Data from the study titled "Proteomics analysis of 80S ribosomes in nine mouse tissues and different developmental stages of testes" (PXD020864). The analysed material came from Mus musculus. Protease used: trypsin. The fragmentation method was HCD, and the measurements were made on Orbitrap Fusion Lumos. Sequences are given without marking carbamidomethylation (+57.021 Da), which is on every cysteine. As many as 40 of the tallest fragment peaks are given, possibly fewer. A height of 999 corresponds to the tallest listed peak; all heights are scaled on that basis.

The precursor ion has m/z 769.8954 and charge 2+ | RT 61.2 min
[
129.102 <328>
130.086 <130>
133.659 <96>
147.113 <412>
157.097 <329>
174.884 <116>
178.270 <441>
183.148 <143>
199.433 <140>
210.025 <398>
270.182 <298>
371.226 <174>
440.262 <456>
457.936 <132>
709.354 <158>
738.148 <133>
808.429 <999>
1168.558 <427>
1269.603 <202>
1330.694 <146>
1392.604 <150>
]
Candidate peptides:
* [Carbamyl]-ILTGSSEPEAAPAPR: 40%
Fragment ions:
[
129.102 <328> = a1+
130.086 <130> = unassigned
133.659 <96> = unassigned
147.113 <412> = unassigned
157.097 <329> = b1+
174.884 <116> = unassigned
178.270 <441> = unassigned
183.148 <143> = unassigned
199.433 <140> = unassigned
210.025 <398> = unassigned
270.182 <298> = b2+
371.226 <174> = b3+
440.262 <456> = y4+
457.936 <132> = unassigned
709.354 <158> = unassigned
738.148 <133> = unassigned
808.429 <999> = y8+
1168.558 <427> = y12+
1269.603 <202> = y13+
1330.694 <146> = unassigned
1392.604 <150> = unassigned
]